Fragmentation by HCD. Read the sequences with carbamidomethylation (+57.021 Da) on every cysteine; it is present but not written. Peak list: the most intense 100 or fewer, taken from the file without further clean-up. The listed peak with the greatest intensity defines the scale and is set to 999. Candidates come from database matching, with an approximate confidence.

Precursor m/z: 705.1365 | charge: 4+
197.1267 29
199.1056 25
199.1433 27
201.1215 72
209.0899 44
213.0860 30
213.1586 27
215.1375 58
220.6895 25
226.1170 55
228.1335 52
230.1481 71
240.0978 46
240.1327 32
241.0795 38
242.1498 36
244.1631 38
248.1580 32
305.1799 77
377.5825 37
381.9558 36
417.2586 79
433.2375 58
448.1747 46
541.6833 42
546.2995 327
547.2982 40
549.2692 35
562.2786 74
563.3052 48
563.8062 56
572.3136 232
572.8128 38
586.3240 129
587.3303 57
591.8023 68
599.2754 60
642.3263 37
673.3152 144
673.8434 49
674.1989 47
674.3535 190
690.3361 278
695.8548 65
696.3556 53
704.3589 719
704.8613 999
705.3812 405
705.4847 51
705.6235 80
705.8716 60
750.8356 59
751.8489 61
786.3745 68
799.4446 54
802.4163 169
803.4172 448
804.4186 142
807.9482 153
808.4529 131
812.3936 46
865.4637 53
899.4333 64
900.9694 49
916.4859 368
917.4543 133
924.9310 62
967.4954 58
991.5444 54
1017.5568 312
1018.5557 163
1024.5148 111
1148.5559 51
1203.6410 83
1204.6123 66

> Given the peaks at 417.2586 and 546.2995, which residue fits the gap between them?
A difference of 129.0409 is observed; it matches glutamate (E), residue mass 129.0426.

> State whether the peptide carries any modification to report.
No modification to report.

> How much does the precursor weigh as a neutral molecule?
A neutral mass of 2816.517 Da follows from (m/z − 1.00728) × 4.

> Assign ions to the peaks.
y7 at 803.4172, b4 at 546.2995, y9 at 1017.5568, y6 at 690.3361, b9++ at 572.3136, b5 at 674.3535, b6 at 802.4163, y9 13C at 1018.5557, b13++ at 807.9482, y6-NH3 at 673.3152, y7 13C at 804.4186, b13++ 13C at 808.4529, b3 at 417.2586, y3 at 305.1799, y5 at 562.2786, y2-H2O at 230.1481, b7-NH3 at 899.4333, y4 at 433.2375, internal-TL at 215.1375, b9-H2O++ 13C at 563.8062, b9-H2O++ at 563.3052, b4 13C at 547.2982, b9++ 13C at 572.8128, internal-LQ at 242.1498, y2 at 248.1580, internal-TL-H2O at 197.1267, internal-VL at 213.1586

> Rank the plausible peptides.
{"RFLEQQNKVLETKWTLLQEQGTK": 0.99}

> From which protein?
Keratin, type II cytoskeletal 6A (KRT6A, P02538), residues 182 to 204.

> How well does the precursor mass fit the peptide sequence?
Against the calculated m/z of 705.1369, the error is -0.6 ppm.

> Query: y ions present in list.
y2, y3, y4, y5, y6, y7 and y9.

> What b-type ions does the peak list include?
b3, b4, b5, b6, b9 and b13.